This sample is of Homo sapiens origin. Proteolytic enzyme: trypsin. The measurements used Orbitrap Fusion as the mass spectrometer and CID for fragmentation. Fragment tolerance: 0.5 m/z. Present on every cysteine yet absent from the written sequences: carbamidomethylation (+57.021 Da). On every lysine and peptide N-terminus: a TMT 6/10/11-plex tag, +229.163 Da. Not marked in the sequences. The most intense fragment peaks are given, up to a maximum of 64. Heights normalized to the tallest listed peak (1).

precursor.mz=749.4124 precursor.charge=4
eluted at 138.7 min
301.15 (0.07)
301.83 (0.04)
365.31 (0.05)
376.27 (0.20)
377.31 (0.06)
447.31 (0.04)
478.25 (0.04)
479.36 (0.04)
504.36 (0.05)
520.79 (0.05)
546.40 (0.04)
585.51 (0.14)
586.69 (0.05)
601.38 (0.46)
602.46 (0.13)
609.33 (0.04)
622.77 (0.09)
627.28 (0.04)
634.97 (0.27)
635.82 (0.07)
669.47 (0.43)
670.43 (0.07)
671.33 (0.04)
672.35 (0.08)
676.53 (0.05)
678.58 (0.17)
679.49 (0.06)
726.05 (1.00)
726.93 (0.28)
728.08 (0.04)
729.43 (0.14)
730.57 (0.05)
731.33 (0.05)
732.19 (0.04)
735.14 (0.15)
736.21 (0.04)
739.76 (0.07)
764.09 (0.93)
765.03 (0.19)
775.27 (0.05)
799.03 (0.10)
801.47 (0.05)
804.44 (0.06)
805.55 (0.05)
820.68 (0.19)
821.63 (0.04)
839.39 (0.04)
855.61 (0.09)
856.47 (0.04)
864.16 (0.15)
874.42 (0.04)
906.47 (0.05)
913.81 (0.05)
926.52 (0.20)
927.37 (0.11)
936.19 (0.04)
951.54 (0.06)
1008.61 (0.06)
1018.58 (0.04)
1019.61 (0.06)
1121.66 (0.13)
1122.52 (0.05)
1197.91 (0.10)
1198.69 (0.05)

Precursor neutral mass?
The calculation (m/z − 1.00728) × 4 returns 2993.620 Da.

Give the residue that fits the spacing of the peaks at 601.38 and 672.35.
The residue matching the gap of 70.97 is alanine (A), residue mass 71.04.

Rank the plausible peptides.
VEVTAPDVEVSLPSVEVDVEAPGAK - 99%

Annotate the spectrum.
y1 at 376.27, y2 at 447.31, y3 at 504.36, y4 at 601.38, y5 at 672.35, y6 at 801.47, y10^2 at 622.77, y13^2 at 764.09, y14^2 at 820.68, y15^2 at 864.16, b5 at 729.43, b9^2 at 585.51, b10^2 at 634.97, b11^2 at 678.58, b12^2 at 735.14, b21^2 at 1197.91, b12-H2O^2 at 726.05, y1 13C at 377.31, y4 13C at 602.46, b5 13C at 730.57